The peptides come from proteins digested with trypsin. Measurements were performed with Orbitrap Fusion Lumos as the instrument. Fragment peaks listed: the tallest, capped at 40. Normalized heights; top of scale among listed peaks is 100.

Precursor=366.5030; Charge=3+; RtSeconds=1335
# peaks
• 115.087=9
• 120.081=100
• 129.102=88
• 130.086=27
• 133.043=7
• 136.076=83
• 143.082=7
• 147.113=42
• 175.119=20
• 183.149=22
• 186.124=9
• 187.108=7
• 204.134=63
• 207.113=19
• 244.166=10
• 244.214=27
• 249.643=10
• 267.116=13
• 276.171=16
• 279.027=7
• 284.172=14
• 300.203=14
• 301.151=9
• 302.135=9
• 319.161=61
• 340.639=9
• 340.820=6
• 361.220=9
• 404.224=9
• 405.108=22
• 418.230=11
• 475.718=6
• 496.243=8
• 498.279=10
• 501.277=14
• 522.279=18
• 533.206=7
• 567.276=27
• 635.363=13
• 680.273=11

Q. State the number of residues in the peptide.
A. Length: 9 residues.

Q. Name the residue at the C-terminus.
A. Lysine, symbol K.

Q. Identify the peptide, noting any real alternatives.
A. FKC(cam)EDVN(deam)GK
Confidence: 0.99

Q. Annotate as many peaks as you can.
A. imm. F = 120.081 | y1-H2O = 129.102 | y2 = 204.134 | y3 = 319.161 | y1 = 147.113 | y1-NH3 = 130.086 | int(C(cam)ED) = 405.108 | b2 = 276.171 | b5 = 680.273 | y4 = 418.230 | y2-H2O = 186.124 | y3-NH3 = 302.135 | b5^2+ = 340.639 | y3-H2O = 301.151 | int(KC(cam)ED) = 533.206 | y2-NH3 = 187.108 | imm. C(cam) = 133.043 | y8^2+ = 475.718